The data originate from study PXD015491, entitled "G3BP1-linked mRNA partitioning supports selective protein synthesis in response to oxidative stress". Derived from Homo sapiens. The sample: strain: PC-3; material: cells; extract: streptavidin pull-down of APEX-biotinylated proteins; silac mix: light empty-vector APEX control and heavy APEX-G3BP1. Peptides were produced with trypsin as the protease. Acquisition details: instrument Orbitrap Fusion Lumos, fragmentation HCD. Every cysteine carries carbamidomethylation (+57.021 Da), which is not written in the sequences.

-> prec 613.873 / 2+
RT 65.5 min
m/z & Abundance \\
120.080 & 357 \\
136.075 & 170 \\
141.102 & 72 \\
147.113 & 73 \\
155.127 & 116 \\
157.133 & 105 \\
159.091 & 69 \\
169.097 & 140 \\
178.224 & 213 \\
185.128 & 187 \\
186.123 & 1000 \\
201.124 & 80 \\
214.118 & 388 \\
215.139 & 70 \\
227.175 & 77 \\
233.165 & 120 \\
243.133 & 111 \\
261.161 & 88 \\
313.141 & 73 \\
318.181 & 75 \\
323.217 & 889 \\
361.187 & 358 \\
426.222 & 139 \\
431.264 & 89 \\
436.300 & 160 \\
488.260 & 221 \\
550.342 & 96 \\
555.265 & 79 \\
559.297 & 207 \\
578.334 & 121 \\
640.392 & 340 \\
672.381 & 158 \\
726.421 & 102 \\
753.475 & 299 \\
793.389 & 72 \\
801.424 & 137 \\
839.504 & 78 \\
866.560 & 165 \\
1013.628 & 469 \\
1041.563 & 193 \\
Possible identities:
* NVFLLGFIPAK[+8.0142] (almost certain)
Elemental formula: C55[13C]6H95N11[15N]2O13
Monoisotopic mass: 1225.7314 Da
Explained intensity: 65%
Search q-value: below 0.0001
Protein: Regulator of nonsense transcripts 1 (UPF1, Q92900)
Position in protein: 190-200
Organism: Homo sapiens
Annotated peaks:
imm. F: 120.080
internal-PA-CO: 141.102
y1: 155.127
internal-PA: 169.097
a2: 186.123
b2: 214.118
internal-LL: 227.175
internal-FL-CO: 233.165
internal-FL: 261.161
internal-LGF: 318.181
y3: 323.217
b3: 361.187
internal-FLLG: 431.264
y4: 436.300
y6: 640.392
y7: 753.475
y8: 866.560
y9: 1013.628